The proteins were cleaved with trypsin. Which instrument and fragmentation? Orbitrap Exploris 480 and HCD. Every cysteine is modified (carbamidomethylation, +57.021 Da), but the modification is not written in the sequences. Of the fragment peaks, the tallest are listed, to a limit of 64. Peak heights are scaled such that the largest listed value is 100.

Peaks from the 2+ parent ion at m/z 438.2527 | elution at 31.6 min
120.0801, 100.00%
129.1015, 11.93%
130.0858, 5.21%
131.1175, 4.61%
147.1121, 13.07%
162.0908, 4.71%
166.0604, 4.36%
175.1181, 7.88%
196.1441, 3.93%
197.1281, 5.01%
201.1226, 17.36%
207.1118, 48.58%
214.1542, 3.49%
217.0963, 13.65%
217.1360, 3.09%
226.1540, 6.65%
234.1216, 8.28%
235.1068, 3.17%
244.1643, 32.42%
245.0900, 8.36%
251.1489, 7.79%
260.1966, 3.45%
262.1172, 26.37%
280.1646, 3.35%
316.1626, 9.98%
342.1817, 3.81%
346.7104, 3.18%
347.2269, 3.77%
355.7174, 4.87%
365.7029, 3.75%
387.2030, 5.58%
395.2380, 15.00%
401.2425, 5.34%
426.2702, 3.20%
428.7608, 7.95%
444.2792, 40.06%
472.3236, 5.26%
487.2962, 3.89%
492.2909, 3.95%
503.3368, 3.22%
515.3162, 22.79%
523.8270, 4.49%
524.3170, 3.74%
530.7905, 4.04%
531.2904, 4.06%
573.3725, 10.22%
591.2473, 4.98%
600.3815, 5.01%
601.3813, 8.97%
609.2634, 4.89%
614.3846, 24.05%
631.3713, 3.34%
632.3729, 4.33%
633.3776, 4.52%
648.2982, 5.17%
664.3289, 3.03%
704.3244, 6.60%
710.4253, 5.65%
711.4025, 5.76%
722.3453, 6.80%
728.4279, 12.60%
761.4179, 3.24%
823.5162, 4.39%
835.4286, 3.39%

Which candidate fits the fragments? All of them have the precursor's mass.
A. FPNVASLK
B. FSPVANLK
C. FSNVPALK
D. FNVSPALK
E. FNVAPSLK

(E)
Matches (b and y ions) = 5 for A, 4 for B, 4 for C, 6 for D and 8 for E.

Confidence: 0.99
Matched peaks:
- 120.0801: Imm-F
- 444.2792: y_4
- 262.1172: b_2
- 614.3846: y_6
- 515.3162: y_5
- 201.1226: internal SL
- 147.1121: y_1
- 728.4279: y_7
- 129.1015: y_1-18
- 245.0900: b_2-17
- 234.1216: a_2
- 711.4025: y_7-17
- 130.0858: y_1-17
- 347.2269: y_3
- 260.1966: y_2
- 426.2702: y_4-18